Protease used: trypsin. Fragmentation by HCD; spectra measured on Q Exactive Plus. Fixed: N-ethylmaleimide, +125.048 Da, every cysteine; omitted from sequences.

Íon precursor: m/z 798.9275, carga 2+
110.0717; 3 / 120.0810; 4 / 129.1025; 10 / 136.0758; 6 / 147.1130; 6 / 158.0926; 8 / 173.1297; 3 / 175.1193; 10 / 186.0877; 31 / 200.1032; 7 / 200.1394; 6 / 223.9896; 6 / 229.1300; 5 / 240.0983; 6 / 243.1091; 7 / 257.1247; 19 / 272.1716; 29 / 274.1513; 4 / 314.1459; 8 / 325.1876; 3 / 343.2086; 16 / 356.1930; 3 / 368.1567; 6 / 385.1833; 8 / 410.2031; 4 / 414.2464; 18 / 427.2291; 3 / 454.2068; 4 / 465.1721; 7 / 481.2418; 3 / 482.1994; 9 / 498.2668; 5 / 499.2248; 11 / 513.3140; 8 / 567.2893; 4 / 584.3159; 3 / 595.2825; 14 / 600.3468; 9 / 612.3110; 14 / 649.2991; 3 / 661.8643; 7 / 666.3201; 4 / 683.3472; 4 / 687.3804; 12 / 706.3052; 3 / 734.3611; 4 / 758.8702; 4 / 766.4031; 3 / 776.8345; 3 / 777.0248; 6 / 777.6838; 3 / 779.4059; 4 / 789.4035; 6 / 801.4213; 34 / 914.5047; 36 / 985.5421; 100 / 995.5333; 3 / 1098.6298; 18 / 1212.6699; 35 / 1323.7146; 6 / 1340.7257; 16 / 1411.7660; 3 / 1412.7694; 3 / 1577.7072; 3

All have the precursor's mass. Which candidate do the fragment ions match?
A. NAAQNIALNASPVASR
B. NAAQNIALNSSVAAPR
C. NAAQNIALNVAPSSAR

Option B.

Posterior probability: 99%
Assigned peaks: [(175.1193, "y1 +R"), (272.1716, "y2 +P"), (343.2086, "y3 +A"), (414.2464, "y4 +A"), (513.3140, "y5 +V"), (600.3468, "y6 +S"), (687.3804, "y7 +S"), (801.4213, "y8 +N"), (914.5047, "y9 +L"), (985.5421, "y10 +A"), (1098.6298, "y11 +I"), (1212.6699, "y12 +N"), (1340.7257, "y13 +Q"), (1411.7660, "y14 +A"), (186.0877, "b2 +NA"), (257.1247, "b3 +A"), (385.1833, "b4 +Q"), (499.2248, "b5 +N"), (612.3110, "b6 +I"), (683.3472, "b7 +A"), (661.8643, "y13-H2O 2+"), (240.0983, "b3-NH3"), (368.1567, "b4-NH3"), (482.1994, "b5-NH3"), (595.2825, "b6-NH3"), (666.3201, "b7-NH3"), (779.4059, "b8-NH3"), (158.0926, "a2"), (229.1300, "a3"), (584.3159, "a6"), (200.1032, "internal AQ"), (243.1091, "internal QN"), (314.1459, "internal AQN"), (356.1930, "internal QNI"), (427.2291, "internal AQNI"), (1412.7694, "y14 13C")]